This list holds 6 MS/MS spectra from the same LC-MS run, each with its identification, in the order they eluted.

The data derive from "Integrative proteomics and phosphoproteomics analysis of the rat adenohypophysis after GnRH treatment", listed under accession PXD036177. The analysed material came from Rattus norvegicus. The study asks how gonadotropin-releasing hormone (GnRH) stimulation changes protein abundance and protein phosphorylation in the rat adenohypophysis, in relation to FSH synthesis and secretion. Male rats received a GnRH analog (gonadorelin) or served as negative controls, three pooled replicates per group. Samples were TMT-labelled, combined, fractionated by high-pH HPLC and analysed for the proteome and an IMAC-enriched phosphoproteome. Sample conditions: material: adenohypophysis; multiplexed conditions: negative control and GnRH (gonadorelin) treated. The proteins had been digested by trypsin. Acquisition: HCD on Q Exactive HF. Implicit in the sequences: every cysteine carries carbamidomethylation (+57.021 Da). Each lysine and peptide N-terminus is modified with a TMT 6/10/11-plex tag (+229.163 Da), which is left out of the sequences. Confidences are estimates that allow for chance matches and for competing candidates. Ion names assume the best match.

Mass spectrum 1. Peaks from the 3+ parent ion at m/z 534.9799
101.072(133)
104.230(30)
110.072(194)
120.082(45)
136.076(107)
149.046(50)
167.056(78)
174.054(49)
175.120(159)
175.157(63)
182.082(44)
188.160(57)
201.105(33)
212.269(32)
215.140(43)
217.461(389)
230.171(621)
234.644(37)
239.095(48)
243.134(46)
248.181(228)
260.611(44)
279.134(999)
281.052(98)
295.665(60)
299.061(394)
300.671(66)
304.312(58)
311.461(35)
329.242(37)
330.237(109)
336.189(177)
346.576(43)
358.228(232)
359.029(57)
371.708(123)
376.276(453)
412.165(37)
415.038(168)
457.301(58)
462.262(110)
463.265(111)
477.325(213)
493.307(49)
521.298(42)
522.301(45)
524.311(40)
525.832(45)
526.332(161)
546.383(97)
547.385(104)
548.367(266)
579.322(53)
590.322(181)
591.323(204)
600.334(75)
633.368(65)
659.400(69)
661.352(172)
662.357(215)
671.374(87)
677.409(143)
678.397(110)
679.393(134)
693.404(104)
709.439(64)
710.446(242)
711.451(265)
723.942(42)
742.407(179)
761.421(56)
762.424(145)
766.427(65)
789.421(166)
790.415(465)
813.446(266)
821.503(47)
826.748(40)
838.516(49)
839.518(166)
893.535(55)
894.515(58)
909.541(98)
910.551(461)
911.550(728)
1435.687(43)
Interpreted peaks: Q immonium 101.072; cleaved tag 230.171; y1 376.276; y2 477.325; y8-H2O^2 493.307; y3 548.367; b3 600.334; y4-H2O 659.400; b4 671.374; y4 677.409; b5 742.407; b6 813.446
Proposed sequence: NQQAAALEATK - good
Modified residues: only the fixed ones | Calculated mass: 1601.9143 Da | Bond coverage: 8 of 10

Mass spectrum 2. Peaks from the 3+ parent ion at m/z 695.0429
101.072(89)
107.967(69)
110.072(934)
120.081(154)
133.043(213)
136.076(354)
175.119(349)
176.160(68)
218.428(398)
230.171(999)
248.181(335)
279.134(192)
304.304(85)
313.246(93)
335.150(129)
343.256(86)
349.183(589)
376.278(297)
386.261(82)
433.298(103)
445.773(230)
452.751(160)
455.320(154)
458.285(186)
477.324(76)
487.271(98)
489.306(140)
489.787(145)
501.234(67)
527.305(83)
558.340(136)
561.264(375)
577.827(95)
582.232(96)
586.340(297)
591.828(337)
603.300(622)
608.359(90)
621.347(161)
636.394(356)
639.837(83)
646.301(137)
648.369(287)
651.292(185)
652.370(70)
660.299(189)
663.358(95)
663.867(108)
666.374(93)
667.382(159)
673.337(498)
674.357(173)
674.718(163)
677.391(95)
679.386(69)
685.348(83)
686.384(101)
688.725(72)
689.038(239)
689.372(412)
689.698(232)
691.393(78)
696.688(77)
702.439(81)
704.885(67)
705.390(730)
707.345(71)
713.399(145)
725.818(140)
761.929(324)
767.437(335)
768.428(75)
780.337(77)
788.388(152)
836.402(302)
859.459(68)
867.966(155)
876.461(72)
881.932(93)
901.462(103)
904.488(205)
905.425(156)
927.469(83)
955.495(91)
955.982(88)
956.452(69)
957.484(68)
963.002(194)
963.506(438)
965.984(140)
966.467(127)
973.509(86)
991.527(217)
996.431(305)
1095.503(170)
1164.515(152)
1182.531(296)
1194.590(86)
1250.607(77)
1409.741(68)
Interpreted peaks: Y immonium 136.076; y1 175.119; cleaved tag 230.171; y3 349.183; b4^2 445.773; b5^2 527.305; y5 561.264; b6^2 591.828; b7^2 648.369; y6 674.357; precursor-H2O^3 689.038; precursor-NH3^3 689.372; b8^2 705.390; b9^2 761.929; y7 788.388; b11-NH3^2 859.459; b11^2 867.966; y8 901.462
Proposed sequence: SKSEYELNIPDSSR - firm
Modified residues: only the fixed ones | Calculated mass: 2082.0999 Da | Bond coverage: 8 of 13

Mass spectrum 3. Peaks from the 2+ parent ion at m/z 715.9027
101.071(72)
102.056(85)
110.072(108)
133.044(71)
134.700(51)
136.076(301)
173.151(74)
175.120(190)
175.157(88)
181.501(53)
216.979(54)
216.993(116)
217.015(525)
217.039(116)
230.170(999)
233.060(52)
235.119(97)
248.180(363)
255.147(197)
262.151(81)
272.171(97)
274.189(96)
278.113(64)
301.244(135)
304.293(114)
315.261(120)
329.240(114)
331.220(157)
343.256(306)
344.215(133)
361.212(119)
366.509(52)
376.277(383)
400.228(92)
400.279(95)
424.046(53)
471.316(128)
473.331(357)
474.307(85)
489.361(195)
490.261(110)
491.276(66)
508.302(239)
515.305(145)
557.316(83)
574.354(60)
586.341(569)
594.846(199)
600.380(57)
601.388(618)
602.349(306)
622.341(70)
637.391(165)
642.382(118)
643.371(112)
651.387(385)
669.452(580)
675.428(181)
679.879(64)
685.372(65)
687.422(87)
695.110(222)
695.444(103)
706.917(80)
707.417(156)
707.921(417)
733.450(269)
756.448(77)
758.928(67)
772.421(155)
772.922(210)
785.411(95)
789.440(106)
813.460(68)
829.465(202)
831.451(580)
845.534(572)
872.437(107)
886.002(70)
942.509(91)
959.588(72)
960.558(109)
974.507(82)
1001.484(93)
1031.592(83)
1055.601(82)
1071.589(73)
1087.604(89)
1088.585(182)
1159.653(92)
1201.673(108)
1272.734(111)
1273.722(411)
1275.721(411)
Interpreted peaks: Q immonium 101.071; E immonium 102.056; y1 175.120; cleaved tag 230.170; y2-NH3 255.147; y2 272.171; b1 344.215; y3 400.228; b4 642.382; b5-NH3 772.421; b5 789.440; y8 974.507; b7 1031.592; y9 1087.604; b8 1159.653
Proposed sequence: NLQGFLEQPR - good
Modified residues: only the fixed ones | Calculated mass: 1429.7881 Da | Bond coverage: 7 of 9
Apparently also in the isolation window: DQLINELK (2+), giving y1 376.277; y2 489.361; b3 586.341; y5 845.534; b6 942.509; b7 1055.601

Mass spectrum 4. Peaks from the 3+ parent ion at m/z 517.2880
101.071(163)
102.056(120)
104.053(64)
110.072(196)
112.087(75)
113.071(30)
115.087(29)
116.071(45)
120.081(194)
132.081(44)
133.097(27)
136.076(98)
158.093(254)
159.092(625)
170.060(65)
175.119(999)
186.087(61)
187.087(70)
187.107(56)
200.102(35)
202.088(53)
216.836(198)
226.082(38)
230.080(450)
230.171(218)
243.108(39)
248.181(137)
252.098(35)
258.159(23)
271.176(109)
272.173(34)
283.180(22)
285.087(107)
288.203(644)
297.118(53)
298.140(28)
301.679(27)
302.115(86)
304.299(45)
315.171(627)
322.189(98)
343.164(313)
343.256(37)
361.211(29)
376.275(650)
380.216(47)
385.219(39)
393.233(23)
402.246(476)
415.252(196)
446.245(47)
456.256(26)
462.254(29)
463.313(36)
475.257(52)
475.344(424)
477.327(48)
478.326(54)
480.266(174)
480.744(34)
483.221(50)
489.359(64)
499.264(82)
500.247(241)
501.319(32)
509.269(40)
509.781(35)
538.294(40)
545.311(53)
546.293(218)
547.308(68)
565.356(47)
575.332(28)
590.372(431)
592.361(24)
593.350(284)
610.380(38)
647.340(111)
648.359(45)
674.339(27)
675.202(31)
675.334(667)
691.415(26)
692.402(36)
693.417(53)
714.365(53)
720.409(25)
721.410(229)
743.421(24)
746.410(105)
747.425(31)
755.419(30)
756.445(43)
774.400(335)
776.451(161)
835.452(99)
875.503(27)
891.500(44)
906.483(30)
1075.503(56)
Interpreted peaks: Q immonium 101.071; E immonium 102.056; M immonium 104.053; W immonium 159.092; cleaved tag 230.171; y1 376.275; y4-NH3^2 380.216; b2 415.252; y2 475.344; int. VWDV 500.247; b3 546.293; y3 590.372; a4 647.340; b4 675.334; a5 746.410; b5 774.400; y4 776.451; b7 1075.503
Proposed sequence: GQMEVWDVK - firm
Modified residues: only the fixed ones | Calculated mass: 1548.8376 Da | Bond coverage: 7 of 8

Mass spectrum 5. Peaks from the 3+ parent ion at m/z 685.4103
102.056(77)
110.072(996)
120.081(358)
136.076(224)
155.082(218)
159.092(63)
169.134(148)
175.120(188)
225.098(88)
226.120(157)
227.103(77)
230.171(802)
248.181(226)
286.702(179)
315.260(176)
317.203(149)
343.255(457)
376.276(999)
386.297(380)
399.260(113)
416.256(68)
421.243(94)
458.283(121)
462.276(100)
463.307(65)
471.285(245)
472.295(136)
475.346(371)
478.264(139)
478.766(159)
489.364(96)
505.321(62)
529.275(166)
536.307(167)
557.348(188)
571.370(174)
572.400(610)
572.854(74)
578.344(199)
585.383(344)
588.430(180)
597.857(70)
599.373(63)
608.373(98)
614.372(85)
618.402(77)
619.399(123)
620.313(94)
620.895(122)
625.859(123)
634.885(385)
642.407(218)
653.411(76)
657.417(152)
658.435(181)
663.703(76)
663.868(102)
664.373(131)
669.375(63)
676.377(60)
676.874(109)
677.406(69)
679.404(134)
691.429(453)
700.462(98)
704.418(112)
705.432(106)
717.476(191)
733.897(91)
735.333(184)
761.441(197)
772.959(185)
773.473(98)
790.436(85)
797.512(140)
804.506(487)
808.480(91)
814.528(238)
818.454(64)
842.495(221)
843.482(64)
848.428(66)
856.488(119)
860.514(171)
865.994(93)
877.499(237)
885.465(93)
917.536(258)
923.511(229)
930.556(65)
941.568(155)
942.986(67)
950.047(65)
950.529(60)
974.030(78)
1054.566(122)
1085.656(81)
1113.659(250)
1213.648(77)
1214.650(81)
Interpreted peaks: E immonium 102.056; H immonium 110.072; F immonium 120.081; cleaved tag 230.171; a1 315.260; b1 343.255; y1 376.276; y6-H2O^2 462.276; y6^2 471.285; y2 475.346; y3 588.430; y9^2 597.857; b4 614.372; b10^2 625.859; b11^2 669.375; precursor-H2O^3 679.404; y4 717.476; b12^2 733.897; b5 761.441; b13^2 790.436; y5 804.506; b6-H2O 842.495; y14^2 856.488; b6 860.514; b7 917.536; y6 941.568; a9 1085.656; b9 1113.659
Proposed sequence: LPSSFVGPVHSELVK - firm
Modified residues: only the fixed ones | Calculated mass: 2053.1978 Da | Bond coverage: 11 of 14

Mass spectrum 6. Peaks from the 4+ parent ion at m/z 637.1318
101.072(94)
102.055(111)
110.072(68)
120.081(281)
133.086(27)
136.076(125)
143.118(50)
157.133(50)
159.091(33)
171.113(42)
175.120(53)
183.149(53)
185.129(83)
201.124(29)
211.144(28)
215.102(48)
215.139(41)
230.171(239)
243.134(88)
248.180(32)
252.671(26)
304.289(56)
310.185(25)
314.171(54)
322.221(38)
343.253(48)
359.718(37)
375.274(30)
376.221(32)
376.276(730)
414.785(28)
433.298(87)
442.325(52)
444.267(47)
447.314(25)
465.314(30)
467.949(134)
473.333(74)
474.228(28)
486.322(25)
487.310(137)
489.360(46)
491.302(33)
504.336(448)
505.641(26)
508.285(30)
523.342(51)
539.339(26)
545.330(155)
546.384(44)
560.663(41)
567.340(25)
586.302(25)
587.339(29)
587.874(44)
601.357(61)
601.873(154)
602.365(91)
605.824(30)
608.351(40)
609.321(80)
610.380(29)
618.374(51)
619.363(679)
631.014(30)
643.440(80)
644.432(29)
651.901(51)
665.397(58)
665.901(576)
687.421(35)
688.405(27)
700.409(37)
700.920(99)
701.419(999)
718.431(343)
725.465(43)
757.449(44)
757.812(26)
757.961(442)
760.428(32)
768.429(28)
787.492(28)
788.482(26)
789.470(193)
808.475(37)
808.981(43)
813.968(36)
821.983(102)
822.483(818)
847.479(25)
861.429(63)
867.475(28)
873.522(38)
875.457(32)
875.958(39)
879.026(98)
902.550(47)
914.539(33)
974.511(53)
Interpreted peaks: Q immonium 101.072; E immonium 102.055; int. AV-CO 143.118; int. AL-CO 157.133; int. AV 171.113; int. AL 185.129; int. VD 215.102; int. LE-CO 215.139; cleaved tag 230.171; int. LE 243.134; y2^2 252.671; y3^2 310.185; int. ALE 314.171; y4^2 359.718; y1 376.276; b4^2 465.314; y2-H2O 486.322; y2-NH3 487.310; y2 504.336; b5^2 545.330; y3-H2O 601.357; b6^2 601.873; y3 619.363; b7^2 665.901; b8^2 701.419; y4 718.431; b9^2 757.961; y5 789.470; b10-NH3^2 813.968; b10^2 822.483; b11^2 879.026; y6 902.550; b12^2 914.539
Proposed sequence: KLQTCLQALELAVDQK - firm
Modified residues: only the fixed ones | Calculated mass: 2544.4918 Da | Bond coverage: 12 of 15